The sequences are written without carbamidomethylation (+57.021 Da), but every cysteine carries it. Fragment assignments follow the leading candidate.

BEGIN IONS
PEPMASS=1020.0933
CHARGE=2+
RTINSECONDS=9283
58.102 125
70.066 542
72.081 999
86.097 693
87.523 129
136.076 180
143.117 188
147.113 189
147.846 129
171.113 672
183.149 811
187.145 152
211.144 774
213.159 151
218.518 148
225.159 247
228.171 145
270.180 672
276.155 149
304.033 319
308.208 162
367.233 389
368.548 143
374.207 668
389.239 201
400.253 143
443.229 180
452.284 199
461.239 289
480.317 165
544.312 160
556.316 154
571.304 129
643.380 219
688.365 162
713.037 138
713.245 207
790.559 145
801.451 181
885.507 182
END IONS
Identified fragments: y1 at 147.113 | y2 at 276.155 | y3 at 389.239 | y16(2+) at 885.507 | b2 at 171.113 | b3 at 270.180 | b4 at 367.233 | b5 at 480.317 | b6 at 643.380 | a2 at 143.117 | internal-PI-CO at 183.149 | internal-PI at 211.144 | internal-LV at 213.159 | internal-PIY at 374.207 | internal-PIYS at 461.239 | internal-PIYSIN at 688.365 | P immonium at 70.066 | V immonium at 72.081 | L/I immonium at 86.097 | Y immonium at 136.076
Putative peptide: GLVPIYSINIPLVEAALEK
Conf.: probable
PTMs: none; Molecular formula: C96H159N21O27; Error: +0.3 ppm; Matched intensity: 71%; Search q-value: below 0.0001; Protein: 5'/3'-nucleotidase SurE (CNAG_00146, J9VE23); Stretches of unproven order: G1-L2, S7-A16

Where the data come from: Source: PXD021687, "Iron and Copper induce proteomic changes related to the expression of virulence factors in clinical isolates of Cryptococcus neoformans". Species sampled: Cryptococcus neoformans VNI. The study asks how combined iron and copper exposure changes the cytoplasmic proteome of two clinical isolates of Cryptococcus neoformans var. grubii VNI with high and low pathogenicity. Each isolate was grown in minimal medium with or without 50 µM iron plus 500 µM copper, in four biological replicates, and the conditions were compared by label-free quantitative proteomics. Recorded for this sample: strain: clinical isolate 2807 (VNI); material: cytoplasmic protein extract of yeast cells; medium: minimal medium. Digested with trypsin. Instrument of acquisition: Q Exactive HF.